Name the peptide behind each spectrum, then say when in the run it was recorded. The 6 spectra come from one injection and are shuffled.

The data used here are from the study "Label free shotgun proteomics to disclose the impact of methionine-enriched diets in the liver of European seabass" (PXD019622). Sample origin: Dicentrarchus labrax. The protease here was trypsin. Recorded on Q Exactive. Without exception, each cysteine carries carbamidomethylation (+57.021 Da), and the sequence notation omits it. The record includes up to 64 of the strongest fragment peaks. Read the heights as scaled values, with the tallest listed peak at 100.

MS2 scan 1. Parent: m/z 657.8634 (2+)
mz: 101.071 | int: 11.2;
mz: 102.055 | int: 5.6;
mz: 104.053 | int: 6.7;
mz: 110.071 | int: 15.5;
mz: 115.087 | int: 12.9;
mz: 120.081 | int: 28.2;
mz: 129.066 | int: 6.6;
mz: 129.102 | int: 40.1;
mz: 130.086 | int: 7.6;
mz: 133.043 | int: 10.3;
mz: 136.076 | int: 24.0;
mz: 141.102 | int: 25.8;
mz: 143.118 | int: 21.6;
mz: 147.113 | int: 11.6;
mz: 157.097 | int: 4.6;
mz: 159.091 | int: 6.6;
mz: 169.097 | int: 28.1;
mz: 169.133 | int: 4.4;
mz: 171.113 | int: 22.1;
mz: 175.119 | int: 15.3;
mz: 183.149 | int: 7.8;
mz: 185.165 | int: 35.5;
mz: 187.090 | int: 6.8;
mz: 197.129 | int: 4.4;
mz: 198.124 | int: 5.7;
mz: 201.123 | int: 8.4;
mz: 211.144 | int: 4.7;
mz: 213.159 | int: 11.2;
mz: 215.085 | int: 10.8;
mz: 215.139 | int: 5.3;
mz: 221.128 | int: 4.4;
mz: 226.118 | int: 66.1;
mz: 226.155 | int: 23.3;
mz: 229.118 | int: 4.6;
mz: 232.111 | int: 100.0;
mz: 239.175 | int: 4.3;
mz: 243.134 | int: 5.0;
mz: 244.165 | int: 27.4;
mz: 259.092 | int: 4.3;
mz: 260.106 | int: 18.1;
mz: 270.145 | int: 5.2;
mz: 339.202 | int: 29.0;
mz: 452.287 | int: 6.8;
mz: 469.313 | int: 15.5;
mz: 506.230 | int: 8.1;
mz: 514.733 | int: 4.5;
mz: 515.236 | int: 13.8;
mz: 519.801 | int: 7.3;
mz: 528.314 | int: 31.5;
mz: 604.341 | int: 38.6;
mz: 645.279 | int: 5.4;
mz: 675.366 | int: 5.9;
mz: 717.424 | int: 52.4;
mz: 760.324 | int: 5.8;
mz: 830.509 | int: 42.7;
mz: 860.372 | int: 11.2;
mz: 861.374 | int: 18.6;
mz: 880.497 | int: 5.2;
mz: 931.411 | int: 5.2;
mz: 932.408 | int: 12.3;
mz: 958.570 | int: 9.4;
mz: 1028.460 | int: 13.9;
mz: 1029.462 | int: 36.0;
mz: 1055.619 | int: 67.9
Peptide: CVPQIIGTLTGR
Confidence: 99%
Other possibilities: none in contention
Interpreted peaks: Imm-Q (101.071), a1 (133.043), y1 (175.119), a2 (232.111), b2 (260.106), int. PQI (339.202), int. PQII (452.287), y10-17^2 (519.801), y10^2 (528.314), y6 (604.341), y7 (717.424), y8 (830.509), y9 (958.570), y10 (1055.619)
Elution time: 97.6 minutes

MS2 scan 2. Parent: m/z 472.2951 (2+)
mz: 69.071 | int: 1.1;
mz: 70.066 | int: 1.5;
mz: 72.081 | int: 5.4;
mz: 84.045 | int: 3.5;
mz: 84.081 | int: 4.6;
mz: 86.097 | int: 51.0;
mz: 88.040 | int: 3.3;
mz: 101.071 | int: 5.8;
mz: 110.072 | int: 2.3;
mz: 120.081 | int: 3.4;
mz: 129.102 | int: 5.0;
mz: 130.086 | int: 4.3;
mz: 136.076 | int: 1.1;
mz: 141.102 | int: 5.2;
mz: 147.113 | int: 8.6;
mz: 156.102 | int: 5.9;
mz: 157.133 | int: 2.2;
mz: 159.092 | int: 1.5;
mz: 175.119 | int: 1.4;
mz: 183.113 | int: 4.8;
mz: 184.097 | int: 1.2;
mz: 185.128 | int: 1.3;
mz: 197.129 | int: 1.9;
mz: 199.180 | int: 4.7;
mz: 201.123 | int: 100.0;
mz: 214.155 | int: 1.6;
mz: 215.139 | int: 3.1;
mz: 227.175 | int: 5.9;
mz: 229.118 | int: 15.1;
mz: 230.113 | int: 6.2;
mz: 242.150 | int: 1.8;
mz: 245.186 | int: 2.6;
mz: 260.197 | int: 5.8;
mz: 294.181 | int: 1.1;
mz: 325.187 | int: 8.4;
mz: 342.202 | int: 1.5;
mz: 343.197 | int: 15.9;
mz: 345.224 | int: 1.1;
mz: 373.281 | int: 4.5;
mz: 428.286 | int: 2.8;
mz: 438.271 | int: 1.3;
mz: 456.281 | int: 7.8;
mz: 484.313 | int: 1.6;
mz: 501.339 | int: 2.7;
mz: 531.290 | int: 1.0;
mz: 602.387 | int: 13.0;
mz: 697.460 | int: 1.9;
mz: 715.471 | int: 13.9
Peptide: DILTQIIK
Confidence: 99%
Other possibilities: none in contention
Interpreted peaks: Imm-Q-17 (84.045), Imm-K-17 (84.081), Imm-L/I (86.097), a1 (88.040), Imm-Q (101.071), y1-18 (129.102), y1-17 (130.086), y1 (147.113), int. LT-18 (197.129), int. IL-28 (199.180), a2 (201.123), int. QI-28 (214.155), int. LT (215.139), int. IL (227.175), b2 (229.118), int. TQ (230.113), int. QI (242.150), y2 (260.197), int. LTQ-18 (325.187), b3 (342.202), int. LTQ (343.197), y3 (373.281), int. ILTQ (456.281), y4-17 (484.313), y4 (501.339), y5 (602.387), y6-18 (697.460), y6 (715.471)
Elution time: 108.5 minutes

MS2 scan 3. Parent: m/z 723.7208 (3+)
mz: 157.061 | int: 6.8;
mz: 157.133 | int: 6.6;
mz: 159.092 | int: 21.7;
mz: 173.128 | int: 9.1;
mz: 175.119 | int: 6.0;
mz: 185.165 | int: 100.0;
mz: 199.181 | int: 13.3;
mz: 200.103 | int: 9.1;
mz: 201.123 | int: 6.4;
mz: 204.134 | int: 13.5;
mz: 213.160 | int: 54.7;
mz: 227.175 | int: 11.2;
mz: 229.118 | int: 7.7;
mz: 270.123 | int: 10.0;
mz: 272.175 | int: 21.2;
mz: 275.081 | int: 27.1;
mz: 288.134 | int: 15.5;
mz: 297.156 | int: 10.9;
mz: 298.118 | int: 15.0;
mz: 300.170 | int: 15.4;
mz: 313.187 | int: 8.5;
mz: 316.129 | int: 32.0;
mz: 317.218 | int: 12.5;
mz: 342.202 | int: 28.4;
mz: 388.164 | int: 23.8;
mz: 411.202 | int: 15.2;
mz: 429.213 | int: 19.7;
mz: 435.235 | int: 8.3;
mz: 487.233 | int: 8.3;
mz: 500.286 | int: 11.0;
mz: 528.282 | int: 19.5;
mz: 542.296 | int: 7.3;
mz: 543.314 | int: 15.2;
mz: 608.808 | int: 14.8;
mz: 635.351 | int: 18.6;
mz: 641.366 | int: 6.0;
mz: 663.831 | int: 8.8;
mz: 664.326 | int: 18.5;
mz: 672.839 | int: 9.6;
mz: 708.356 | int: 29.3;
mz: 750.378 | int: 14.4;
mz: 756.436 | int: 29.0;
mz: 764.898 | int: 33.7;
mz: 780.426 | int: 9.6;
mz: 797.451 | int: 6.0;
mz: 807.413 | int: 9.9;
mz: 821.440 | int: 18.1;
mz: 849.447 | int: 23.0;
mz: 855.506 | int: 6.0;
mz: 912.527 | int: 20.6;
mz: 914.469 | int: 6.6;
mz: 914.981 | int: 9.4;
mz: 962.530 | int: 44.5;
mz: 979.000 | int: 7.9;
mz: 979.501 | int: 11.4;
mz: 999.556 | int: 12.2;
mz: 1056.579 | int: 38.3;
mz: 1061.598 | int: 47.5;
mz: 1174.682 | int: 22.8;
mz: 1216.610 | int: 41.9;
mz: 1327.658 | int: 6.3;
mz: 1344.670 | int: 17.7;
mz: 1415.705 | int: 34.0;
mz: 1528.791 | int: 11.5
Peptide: LVEWIIAQCGSGVGRPELGK
Confidence: 99%
Other possibilities: none in contention
Interpreted peaks: Imm-W (159.092), a2 (185.165), int. II-28 (199.181), int. AQ (200.103), int. VE-28 (201.123), y2 (204.134), b2 (213.160), int. II (227.175), int. VE (229.118), int. WI-28 (272.175), int. EW-28 (288.134), int. EW-18 (298.118), int. WI (300.170), int. IAQ (313.187), int. EW (316.129), y3 (317.218), b3 (342.202), int. EWI-18 (411.202), int. EWI (429.213), y10^2 (500.286), b4 (528.282), int. EWII (542.296), y5 (543.314), y12^2 (608.808), b5 (641.366), y13-18^2 (663.831), y13-17^2 (664.326), y13^2 (672.839), y14^2 (708.356), y7 (756.436), y15^2 (764.898), y16^2 (821.440), y8 (855.506), y9 (912.527), y18^2 (979.000), y18^2 13C (979.501), y10 (999.556), y11 (1056.579), y12 (1216.610), y13 (1344.670), y14 (1415.705), y15 (1528.791)
Elution time: 98.6 minutes

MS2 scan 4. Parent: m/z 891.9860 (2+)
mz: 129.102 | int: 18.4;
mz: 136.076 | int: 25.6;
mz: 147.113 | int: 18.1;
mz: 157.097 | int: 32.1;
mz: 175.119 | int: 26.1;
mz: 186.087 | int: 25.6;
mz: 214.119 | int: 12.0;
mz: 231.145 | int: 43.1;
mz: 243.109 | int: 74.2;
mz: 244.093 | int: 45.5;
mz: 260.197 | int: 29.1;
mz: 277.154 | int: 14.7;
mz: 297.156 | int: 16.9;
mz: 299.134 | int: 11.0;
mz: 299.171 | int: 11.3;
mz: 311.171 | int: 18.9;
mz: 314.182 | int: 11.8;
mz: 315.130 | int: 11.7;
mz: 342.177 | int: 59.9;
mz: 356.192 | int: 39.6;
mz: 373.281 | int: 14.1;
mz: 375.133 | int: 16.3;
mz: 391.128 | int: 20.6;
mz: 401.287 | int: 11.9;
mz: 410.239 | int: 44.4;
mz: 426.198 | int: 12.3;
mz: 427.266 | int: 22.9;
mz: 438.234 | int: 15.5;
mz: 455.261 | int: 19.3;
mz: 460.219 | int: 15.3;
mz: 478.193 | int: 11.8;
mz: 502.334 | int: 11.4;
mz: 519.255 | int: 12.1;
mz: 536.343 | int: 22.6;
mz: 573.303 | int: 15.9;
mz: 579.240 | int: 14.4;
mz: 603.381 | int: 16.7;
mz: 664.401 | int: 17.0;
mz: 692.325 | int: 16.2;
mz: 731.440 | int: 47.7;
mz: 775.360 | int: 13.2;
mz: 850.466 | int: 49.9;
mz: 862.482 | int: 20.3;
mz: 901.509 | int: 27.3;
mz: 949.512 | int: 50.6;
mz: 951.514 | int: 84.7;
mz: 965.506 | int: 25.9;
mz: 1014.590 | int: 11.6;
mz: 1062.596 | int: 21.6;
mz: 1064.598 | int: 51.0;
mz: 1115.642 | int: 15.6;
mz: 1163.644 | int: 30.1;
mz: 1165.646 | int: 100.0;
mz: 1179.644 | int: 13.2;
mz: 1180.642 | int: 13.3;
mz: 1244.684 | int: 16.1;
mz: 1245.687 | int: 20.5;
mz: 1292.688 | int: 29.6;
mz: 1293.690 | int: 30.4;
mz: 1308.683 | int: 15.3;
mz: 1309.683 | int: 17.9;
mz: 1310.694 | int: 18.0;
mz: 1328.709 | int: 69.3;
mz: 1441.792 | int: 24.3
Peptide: VGGQLYTLTGEQYILK
Confidence: 99%
Other possibilities: none in contention
Interpreted peaks: a2 (129.102), Imm-Y (136.076), y1 (147.113), b2 (157.097), int. GQ (186.087), b3 (214.119), int. GGQ (243.109), y2 (260.197), int. LY (277.154), int. GQL (299.171), a4 (314.182), int. GEQ (315.130), b4 (342.177), int. GGQL (356.192), y3 (373.281), a5 (427.266), b5-17 (438.234), b5 (455.261), int. GEQY (478.193), y4 (536.343), y5 (664.401), y7 (850.466), y8 (951.514), y9 (1064.598), y10 (1165.646), y11-18 (1310.694), y11 (1328.709), y12 (1441.792)
Elution time: 108.2 minutes

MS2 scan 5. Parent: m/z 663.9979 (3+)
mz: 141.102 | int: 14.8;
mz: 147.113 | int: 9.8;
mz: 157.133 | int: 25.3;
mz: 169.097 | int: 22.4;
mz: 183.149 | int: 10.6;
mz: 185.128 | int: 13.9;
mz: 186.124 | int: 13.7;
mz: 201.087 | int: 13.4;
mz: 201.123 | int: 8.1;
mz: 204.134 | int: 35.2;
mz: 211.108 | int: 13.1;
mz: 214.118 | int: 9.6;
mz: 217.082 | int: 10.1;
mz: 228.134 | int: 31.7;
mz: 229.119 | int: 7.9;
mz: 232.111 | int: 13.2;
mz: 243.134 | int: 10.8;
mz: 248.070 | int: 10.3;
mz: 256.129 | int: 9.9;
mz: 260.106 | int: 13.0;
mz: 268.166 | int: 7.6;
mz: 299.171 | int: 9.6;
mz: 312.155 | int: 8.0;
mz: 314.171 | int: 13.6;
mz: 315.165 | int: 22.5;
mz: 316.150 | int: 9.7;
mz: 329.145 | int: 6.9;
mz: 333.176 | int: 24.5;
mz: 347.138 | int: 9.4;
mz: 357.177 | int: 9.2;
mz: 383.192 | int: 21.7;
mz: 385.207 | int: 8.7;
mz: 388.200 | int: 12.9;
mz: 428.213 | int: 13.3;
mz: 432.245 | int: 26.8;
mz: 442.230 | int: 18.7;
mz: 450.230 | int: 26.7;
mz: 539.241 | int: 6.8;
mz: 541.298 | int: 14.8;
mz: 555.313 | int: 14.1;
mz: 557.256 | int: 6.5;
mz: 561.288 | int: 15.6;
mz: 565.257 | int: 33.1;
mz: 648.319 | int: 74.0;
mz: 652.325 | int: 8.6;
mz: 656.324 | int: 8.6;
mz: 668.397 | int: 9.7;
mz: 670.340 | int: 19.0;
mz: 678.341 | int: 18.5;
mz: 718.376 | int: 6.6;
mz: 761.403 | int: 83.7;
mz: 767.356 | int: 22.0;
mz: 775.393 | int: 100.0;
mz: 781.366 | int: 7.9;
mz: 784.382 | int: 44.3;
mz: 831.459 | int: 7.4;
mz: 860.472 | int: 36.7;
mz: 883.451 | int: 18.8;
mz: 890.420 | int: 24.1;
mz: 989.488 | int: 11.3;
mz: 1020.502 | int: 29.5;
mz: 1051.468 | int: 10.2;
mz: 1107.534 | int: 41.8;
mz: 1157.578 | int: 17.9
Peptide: VQAELENVSCVLSEVEGK
Confidence: 99%
Other possibilities: none in contention
Interpreted peaks: y1 (147.113), y2-18 (186.124), int. AE (201.087), int. LS (201.123), y2 (204.134), b2-17 (211.108), int. NV (214.118), int. SE (217.082), b2 (228.134), int. EV (229.119), int. CV-28 (232.111), int. EL (243.134), int. SC (248.070), int. CV (260.106), b3 (299.171), int. AEL (314.171), y3-18 (315.165), y3-17 (316.150), int. QAE (329.145), y3 (333.176), int. VSC (347.138), int. LEN (357.177), b4 (428.213), y4 (432.245), int. QAEL (442.230), b5 (541.298), y5 (561.288), y6 (648.319), b6-18 (652.325), b6 (670.340), y7 (761.403), b7-17 (767.356), b7 (784.382), y8 (860.472), b8 (883.451), y9 (1020.502), y10 (1107.534)
Likely interfering peptide: AIAELGIYPAVDPLDSTSR (3+), giving b2 (185.128), b4 (385.207), y4 (450.230), b6 (555.313), y5 (565.257), b7 (668.397), y6 (678.341), y7 (775.393), b8 (831.459), y8 (890.420), y9 (989.488), y11 (1157.578)
Elution time: 125.5 minutes

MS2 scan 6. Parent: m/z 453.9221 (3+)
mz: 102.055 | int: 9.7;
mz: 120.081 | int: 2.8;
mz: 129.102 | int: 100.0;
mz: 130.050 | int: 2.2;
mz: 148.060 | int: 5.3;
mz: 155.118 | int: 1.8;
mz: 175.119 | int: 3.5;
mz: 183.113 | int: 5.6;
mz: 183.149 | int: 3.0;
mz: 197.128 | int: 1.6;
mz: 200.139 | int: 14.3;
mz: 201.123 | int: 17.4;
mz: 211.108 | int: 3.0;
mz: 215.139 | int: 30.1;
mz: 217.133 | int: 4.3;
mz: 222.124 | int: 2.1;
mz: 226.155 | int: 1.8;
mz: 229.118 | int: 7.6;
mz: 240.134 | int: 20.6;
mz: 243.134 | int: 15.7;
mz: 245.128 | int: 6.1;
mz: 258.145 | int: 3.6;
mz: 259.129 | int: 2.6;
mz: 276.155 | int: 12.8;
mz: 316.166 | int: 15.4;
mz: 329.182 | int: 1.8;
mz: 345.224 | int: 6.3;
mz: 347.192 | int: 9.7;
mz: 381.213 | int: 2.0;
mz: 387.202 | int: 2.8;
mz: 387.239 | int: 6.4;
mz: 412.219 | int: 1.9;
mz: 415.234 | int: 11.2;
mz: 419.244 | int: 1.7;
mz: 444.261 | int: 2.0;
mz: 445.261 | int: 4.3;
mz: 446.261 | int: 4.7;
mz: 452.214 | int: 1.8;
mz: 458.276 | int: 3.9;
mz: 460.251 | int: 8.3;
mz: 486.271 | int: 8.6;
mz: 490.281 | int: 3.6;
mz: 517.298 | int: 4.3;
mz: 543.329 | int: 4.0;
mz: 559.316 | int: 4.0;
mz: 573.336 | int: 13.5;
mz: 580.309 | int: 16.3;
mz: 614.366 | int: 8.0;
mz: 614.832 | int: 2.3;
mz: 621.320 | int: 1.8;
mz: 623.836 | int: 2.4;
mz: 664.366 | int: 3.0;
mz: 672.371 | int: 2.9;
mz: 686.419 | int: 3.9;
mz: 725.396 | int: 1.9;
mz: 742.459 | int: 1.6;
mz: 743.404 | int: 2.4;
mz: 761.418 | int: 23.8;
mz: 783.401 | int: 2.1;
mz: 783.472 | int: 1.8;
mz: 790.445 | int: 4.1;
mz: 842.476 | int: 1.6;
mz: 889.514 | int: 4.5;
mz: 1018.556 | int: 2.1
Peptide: IEVEKPFAVAKE
Confidence: 99%
Other possibilities: none in contention
Interpreted peaks: Imm-E (102.055), Imm-F (120.081), y1-18 (130.050), y1 (148.060), a2 (215.139), b2 (243.134), y2-18 (258.145), y2-17 (259.129), y2 (276.155), int. PFA (316.166), y3-18 (329.182), y3 (347.192), y7^2 (381.213), int. PFAV (415.234), int. KPFA (444.261), y8^2 (445.261), y4 (446.261), int. PFAVA (486.271), y5 (517.298), y10^2 (559.316), int. PFAVAK (614.366), y11-18^2 (614.832), y11^2 (623.836), y6 (664.366), y7-18 (743.404), y7 (761.418), y8 (889.514), y9 (1018.556)
Elution time: 49.6 minutes